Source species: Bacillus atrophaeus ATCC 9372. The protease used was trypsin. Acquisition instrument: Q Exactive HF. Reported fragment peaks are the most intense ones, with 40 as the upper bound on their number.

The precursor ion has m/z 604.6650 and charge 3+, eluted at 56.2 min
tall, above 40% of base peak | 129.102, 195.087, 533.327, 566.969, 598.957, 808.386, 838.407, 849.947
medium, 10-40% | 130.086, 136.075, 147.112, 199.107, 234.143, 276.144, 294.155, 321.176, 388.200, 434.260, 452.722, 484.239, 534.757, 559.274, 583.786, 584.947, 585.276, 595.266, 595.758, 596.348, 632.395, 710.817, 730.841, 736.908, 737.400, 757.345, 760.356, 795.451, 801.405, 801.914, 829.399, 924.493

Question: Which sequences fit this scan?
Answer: IPEKEYKEYVVLSSK - 99%

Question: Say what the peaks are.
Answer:
129.102 y1-H2O+
130.086 y1-NH3+
136.075 imm. Y
147.112 y1+
234.143 y2+
321.176 y3+
434.260 y4+
484.239 int(PEKE)
533.327 y5+
566.969 y14+++
632.395 y6+
736.908 y12++
737.400 b12-H2O++
795.451 y7+
849.947 y14++
924.493 y8+